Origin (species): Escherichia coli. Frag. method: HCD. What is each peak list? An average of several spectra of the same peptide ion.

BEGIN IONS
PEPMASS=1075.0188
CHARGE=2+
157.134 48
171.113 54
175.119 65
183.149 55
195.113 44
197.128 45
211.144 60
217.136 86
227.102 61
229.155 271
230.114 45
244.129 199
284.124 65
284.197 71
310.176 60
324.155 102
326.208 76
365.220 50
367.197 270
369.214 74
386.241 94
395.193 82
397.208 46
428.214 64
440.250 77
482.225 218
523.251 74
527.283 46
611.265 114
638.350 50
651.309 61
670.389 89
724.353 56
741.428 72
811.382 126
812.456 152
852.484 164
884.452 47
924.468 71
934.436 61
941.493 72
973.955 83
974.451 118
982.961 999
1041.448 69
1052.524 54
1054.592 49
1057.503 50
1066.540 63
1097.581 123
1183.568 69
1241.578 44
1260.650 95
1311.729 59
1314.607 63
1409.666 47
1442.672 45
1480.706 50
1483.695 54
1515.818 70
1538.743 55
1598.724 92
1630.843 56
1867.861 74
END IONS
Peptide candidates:
1) ALPPEAQQMMQLSIEN[Deamidated]GYK, probability 99%
Monoisotopic mass: 2148.0231 Da; Residues the ladder does not order: A1-L2, P4-Q7, Y18-K19
Fragment matches: {"y17++": 982.961, "y3+": 367.197, "y4+": 482.225, "y7+": 811.382, "y17-NH3++": 974.451, "y5+": 611.265, "internal PPE": 324.155, "y17-H2O++": 973.955, "internal PPEA": 395.193, "internal PPEAQ": 523.251, "y16+": 1867.861, "y8+": 924.468, "y10+": 1183.568, "y11+": 1314.607, "internal PPEAQQ": 651.309, "y16++": 934.436, "internal PE": 227.102, "y2+": 310.176, "internal LP": 211.144, "y6+": 724.353, "internal LP-CO": 183.149, "y9+": 1052.524, "a2+": 157.134, "y12+": 1442.672, "internal PP": 195.113}